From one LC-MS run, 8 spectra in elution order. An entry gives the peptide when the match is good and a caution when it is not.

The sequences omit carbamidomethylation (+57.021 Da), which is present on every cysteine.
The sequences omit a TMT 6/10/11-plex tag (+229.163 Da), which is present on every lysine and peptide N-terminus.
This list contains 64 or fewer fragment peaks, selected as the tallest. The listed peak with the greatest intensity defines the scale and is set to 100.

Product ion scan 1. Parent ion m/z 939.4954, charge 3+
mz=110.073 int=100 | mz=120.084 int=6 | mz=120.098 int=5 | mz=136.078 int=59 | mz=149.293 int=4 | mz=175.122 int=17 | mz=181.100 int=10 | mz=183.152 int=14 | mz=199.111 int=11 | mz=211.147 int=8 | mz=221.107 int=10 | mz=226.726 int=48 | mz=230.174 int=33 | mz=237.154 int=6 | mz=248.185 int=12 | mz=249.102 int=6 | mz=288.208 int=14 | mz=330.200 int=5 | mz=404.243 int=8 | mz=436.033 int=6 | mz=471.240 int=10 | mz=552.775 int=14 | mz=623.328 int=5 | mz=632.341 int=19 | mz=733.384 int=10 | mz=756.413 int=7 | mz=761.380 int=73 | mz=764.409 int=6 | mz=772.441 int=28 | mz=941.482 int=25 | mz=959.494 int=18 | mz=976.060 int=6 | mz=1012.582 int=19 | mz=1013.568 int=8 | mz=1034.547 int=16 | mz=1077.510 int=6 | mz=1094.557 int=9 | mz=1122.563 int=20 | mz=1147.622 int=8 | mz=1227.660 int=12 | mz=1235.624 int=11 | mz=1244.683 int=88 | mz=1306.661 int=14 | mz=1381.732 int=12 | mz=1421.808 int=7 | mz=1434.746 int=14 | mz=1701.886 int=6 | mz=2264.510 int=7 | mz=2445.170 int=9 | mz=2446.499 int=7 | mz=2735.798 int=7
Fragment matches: 175.122 y1+ +R; 288.208 y2+ +L; 772.441 y6+; 1034.547 y8+ +FD; 1147.622 y9+ +L; 1244.683 y10+ +P; 1381.732 y11+ +H; 404.243 b2+ +SS; 632.341 b4+ +PM; 761.380 b5+ +E; 959.494 b7+ +PT; 1122.563 b8+ +Y; 1235.624 b9+ +L; 1306.661 b10+ +A; 1434.746 b11+ +Q; 1227.660 y10-NH3+; 941.482 b7-H2O+; 733.384 a5+; 1094.557 a8+; 181.100 int. PT-H2O; 183.152 int. PL-CO; 199.111 int. PT; 211.147 int. PL; 110.073 H immonium; 120.084 F immonium; 136.078 Y immonium; 230.174 whole tag
Match: SSPMEPTYLAQHPLFDQINELR via the M+1 peak [confident]

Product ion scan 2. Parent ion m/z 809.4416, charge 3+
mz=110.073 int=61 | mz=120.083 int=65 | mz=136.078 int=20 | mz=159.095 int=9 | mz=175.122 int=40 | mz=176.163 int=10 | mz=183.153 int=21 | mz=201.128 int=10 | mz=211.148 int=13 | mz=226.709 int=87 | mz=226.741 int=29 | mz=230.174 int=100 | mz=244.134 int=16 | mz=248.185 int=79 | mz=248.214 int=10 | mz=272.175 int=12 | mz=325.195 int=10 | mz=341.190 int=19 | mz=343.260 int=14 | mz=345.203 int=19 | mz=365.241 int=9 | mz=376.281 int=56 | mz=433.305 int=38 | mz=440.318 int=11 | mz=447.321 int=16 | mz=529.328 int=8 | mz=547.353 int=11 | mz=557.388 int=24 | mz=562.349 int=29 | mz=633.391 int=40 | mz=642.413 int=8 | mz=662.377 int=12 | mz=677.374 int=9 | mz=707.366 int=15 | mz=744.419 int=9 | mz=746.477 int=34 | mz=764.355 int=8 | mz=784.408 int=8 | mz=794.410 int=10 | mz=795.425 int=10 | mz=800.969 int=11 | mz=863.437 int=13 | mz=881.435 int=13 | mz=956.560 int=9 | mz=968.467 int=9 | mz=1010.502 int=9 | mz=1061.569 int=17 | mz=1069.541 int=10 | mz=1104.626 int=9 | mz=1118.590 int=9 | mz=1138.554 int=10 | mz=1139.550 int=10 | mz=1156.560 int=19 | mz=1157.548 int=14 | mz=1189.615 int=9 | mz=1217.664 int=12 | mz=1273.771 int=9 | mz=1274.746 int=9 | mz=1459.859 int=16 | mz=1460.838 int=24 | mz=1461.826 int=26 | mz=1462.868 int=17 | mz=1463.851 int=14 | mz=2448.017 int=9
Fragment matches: 376.281 y1+ +K; 433.305 y2+ +G; 562.349 y3+ +E; 633.391 y4+ +A; 746.477 y5+ +L; 345.203 b1+ +N(deam); 707.366 b4+ +NTF; 794.410 b5+ +S; 881.435 b6+ +S; 968.467 b7+ +S; 1069.541 b8+ +T; 1156.560 b9+ +S; 863.437 b6-H2O+; 1138.554 b9-H2O+; 325.195 int. PIN; 120.083 F immonium; 230.174 whole tag; 795.425 b5+ iso1; 1139.550 b9-H2O+ iso1; 1157.548 b9+ iso1
Match: N(deam)NTFSSSTSPINSLLAEGK [confident]

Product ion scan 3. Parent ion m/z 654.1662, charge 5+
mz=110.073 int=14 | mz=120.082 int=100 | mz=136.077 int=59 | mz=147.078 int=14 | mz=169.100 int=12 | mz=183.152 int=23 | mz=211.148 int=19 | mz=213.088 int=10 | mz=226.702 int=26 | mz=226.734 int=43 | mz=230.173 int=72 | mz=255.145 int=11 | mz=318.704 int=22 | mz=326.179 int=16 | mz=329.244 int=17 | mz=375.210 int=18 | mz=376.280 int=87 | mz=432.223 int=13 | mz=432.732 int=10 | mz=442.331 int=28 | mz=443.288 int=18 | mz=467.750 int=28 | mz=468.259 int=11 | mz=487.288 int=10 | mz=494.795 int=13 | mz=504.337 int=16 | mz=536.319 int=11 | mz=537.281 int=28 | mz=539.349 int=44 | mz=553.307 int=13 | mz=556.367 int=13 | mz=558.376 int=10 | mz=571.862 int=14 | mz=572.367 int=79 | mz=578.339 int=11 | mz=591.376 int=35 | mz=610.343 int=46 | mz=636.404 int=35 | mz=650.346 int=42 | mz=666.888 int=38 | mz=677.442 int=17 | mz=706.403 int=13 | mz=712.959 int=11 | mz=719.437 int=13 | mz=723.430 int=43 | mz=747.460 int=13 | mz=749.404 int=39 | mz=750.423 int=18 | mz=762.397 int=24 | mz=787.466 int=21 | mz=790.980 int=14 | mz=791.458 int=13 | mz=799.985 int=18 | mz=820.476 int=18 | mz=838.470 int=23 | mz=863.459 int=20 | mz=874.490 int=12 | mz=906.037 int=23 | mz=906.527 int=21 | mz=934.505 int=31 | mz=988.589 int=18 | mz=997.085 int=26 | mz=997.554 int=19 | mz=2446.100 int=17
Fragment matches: 376.280 y1+ +K; 504.337 y2+ +Q; 591.376 y3+ +S; 719.437 y4+ +Q; 820.476 y5+ +T; 988.589 y7+ +PA; 494.795 y7++; 487.288 b3+ +AGE; 650.346 b4+ +Y; 749.404 b5+ +V; 863.459 b6+ +N; 934.505 b7+ +A; 874.490 y6-NH3+; 536.319 y8-H2O++; 136.077 Y immonium; 230.173 whole tag
Match: AGEYVNAIGAYLAPSGTTPLTPATQSQK via the M+2 peak [probable]

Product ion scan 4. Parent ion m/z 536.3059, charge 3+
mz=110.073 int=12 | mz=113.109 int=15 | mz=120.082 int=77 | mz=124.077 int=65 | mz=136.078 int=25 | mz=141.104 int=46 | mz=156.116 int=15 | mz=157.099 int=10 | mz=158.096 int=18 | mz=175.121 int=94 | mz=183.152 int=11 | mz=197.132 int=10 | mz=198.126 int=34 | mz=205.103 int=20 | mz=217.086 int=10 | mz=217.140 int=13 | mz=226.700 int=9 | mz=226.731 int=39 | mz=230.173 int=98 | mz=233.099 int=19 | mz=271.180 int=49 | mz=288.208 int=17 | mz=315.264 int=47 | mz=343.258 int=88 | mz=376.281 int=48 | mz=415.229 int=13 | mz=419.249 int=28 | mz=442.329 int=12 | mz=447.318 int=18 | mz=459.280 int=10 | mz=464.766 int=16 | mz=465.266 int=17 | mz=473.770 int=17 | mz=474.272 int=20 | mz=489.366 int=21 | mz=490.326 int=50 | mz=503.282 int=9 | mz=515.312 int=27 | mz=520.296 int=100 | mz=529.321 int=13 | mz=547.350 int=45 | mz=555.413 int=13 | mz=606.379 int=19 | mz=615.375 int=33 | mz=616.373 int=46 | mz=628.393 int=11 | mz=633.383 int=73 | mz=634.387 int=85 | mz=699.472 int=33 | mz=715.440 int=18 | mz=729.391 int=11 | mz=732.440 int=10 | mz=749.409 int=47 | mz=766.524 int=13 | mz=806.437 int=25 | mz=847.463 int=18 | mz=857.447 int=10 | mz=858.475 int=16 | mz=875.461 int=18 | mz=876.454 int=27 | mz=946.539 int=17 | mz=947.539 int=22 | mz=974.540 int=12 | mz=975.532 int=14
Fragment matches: 175.121 y1+ +R; 288.208 y2+ +L; 419.249 y3+ +M; 520.296 y4+ +T; 633.383 y5+ +I; 732.440 y6+ +V; 343.258 b1+ +I; 490.326 b2+ +F; 547.350 b3+ +G; 634.387 b4+ +S; 749.409 b5+ +D; 806.437 b6+ +G; 875.461 b7+ +S(-h2o); 974.540 b8+ +V; 158.096 y1-NH3+; 271.180 y2-NH3+; 503.282 y4-NH3+; 615.375 y5-H2O+; 715.440 y6-NH3+; 616.373 b4-H2O+; 857.447 b7-H2O+; 315.264 a1+; 847.463 a7+; 946.539 a8+; 205.103 int. FG; 233.099 int. TM; 120.082 F immonium; 230.173 whole tag
Match: IFGSDGS(-h2o)VITMLR [probable]

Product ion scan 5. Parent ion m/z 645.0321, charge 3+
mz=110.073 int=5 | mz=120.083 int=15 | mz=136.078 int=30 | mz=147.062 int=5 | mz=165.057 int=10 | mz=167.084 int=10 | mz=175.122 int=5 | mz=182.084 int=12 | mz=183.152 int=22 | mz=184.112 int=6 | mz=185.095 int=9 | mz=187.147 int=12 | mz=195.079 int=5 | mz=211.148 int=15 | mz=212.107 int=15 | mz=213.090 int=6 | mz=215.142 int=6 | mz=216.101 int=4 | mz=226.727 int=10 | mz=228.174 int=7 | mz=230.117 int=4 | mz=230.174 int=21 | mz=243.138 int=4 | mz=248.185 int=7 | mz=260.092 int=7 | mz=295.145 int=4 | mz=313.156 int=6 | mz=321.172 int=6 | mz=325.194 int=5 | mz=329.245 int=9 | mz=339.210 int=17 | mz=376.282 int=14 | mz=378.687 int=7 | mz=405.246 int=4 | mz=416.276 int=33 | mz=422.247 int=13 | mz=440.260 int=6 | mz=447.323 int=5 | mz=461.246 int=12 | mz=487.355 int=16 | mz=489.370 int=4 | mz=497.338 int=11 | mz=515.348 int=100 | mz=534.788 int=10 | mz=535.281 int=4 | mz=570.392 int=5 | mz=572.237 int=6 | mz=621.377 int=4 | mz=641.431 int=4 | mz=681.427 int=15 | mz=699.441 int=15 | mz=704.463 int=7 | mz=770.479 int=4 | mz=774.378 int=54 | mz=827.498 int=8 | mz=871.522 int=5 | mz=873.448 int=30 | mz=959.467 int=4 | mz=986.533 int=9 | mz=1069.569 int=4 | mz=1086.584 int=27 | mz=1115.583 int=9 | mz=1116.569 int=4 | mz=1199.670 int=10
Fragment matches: 182.084 y1+ +Y; 329.245 b1+ +V; 416.276 b2+ +S; 515.348 b3+ +V; 699.441 b5+ +PS; 827.498 b6+ +Q; 1086.584 b9+ +SGD; 1199.670 b10+ +L; 497.338 b3-H2O+; 681.427 b5-H2O+; 487.355 a3+; 260.092 int. SGD; 295.145 int. PSQ-H2O; 313.156 int. PSQ; 339.210 int. PLQ; 440.260 int. PLQT; 572.237 int. PSQSGD; 136.078 Y immonium; 230.174 whole tag
Match: VSVPSQSGDLPLQTLY [confident]

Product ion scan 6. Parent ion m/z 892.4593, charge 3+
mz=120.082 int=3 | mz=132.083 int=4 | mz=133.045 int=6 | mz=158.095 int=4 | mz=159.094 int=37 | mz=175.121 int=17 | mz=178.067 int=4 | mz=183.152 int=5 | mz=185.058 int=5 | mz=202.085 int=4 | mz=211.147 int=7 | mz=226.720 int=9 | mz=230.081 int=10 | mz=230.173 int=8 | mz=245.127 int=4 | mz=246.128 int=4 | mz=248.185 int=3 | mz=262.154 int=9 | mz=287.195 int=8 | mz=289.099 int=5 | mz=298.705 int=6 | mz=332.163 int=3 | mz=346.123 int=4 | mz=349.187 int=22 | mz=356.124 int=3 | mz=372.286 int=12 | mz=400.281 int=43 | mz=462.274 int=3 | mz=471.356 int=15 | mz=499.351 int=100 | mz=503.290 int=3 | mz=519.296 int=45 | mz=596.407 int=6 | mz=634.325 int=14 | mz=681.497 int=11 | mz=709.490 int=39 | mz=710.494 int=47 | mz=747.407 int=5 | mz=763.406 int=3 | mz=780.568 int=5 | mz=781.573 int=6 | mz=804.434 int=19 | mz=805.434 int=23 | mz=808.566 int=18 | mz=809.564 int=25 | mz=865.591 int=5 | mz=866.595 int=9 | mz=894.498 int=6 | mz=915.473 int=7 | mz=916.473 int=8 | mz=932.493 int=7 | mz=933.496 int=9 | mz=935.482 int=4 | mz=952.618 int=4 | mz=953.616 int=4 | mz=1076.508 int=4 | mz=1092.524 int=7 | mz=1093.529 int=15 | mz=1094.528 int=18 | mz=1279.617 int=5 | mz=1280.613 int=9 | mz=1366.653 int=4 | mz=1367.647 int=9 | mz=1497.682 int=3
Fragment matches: 175.121 y1+ +R; 262.154 y2+ +S; 349.187 y3+ +S; 462.274 y4+ +L; 519.296 y5+ +G; 634.325 y6+ +D; 747.407 y7+ +L; 804.434 y8+ +G; 287.195 b1+ +G; 400.281 b2+ +L; 499.351 b3+ +V; 596.407 b4+ +P; 709.490 b5+ +L; 808.566 b6+ +V; 865.591 b7+ +G; 952.618 b8+ +S; 158.095 y1-NH3+; 245.127 y2-NH3+; 332.163 y3-NH3+; 915.473 y9-H2O+; 372.286 a2+; 471.356 a3+; 681.497 a5+; 780.568 a6+; 183.152 int. PL-CO; 202.085 int. SN; 211.147 int. PL; 133.045 C(cam) immonium; 159.094 W immonium; 230.173 whole tag; 916.473 y9-H2O+ iso1; 953.616 b8+ iso1
Match: GLVPLVGSNNESWCQ(deam)GLDGLSSR [likely]; else GLVPLVGSN(deam)NESWCQGLDGLSSR [unlikely]; else GLVPLVGSNN(deam)ESWCQGLDGLSSR [unlikely]

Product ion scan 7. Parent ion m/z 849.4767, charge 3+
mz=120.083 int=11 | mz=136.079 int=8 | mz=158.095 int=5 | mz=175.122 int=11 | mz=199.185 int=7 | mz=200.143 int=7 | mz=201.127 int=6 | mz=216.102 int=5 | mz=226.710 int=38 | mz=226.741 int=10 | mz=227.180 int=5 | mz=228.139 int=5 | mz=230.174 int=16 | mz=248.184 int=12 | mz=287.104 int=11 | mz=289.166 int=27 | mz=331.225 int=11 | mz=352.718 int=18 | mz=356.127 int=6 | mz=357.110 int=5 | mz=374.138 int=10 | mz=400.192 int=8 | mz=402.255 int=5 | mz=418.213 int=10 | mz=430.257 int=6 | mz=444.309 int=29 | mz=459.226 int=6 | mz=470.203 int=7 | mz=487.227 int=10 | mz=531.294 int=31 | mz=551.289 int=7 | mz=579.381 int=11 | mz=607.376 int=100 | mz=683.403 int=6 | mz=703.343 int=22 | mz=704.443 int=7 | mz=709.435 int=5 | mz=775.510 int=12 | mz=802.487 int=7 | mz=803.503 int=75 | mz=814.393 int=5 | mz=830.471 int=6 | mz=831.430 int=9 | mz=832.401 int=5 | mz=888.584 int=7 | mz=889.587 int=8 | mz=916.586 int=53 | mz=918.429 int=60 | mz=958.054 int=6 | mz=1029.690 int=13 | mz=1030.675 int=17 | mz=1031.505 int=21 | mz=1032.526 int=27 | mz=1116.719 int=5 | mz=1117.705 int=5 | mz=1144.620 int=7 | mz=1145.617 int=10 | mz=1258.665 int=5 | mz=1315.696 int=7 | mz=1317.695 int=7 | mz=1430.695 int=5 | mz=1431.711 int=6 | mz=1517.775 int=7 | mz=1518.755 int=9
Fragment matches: 175.122 y1+ +R; 289.166 y3+ +GG; 418.213 y4+ +E; 531.294 y5+ +I; 703.343 y7+ +GD; 831.430 y8+ +Q; 918.429 y9+ +S; 1031.505 y10+ +I; 1144.620 y11+ +L; 1258.665 y12+ +N; 1315.696 y13+ +G; 1430.695 y14+ +N(deam); 1517.775 y15+ +S; 331.225 b1+ +T; 444.309 b2+ +L; 607.376 b3+ +Y; 704.443 b4+ +P; 803.503 b5+ +V; 916.586 b6+ +L; 1029.690 b7+ +L; 1116.719 b8+ +S; 158.095 y1-NH3+; 400.192 y4-H2O+; 814.393 y8-NH3+; 579.381 a3+; 775.510 a5+; 888.584 a6+; 199.185 int. LL-CO; 200.143 int. NL-CO; 201.127 int. LS; 216.102 int. SQ; 227.180 int. LL; 228.139 int. NL; 287.104 int. N(deam)GN; 374.138 int. SN(deam)GN; 136.079 Y immonium; 230.174 whole tag; 889.587 a6+ iso1; 1117.705 b8+ iso1; 1145.617 y11+ iso1; 1431.711 y14+ iso1; 1518.755 y15+ iso1
Match: TLYPVLLSN(deam)GNLISQGDIEGGR [likely]; else TLYPVLLSNGNLISQGDIEGGR via the M+1 peak [unlikely]

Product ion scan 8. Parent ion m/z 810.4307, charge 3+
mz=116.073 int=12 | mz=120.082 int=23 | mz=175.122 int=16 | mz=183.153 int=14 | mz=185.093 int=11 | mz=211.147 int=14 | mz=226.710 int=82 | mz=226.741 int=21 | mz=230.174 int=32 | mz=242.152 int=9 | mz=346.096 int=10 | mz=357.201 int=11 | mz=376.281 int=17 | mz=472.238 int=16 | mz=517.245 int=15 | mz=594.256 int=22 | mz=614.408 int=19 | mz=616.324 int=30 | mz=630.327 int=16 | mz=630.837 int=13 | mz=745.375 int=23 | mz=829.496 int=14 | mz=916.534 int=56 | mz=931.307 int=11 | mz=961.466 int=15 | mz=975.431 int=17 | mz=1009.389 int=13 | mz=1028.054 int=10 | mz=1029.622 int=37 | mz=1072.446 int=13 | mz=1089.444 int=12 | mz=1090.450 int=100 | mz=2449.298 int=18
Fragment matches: 175.122 y1+ +R; 614.408 y6+; 829.496 y8+ +SQ; 916.534 y9+ +S; 1029.622 y10+ +L; 517.245 b3+ +DGD; 616.324 b4+ +V; 745.375 b5+ +E; 975.431 b7+ +DD; 1090.450 b8+ +D; 1072.446 b8-H2O+; 183.153 int. PL-CO; 211.147 int. PL; 346.096 int. DDD; 230.174 whole tag
Match: DGDVEDDDPLVLSSQALAALR via the M+1 peak [confident]

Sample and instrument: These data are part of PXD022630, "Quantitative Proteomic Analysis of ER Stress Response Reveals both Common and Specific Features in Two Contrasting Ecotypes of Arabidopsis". Sampled organism(s): Arabidopsis thaliana. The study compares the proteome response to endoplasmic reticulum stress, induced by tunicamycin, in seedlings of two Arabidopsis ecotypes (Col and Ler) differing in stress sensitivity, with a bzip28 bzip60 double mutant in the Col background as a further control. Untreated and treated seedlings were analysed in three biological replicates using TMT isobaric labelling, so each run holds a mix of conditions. The sample: material: whole seedlings. The proteins had been digested by trypsin. The measurements used Q Exactive as the mass spectrometer and HCD for fragmentation.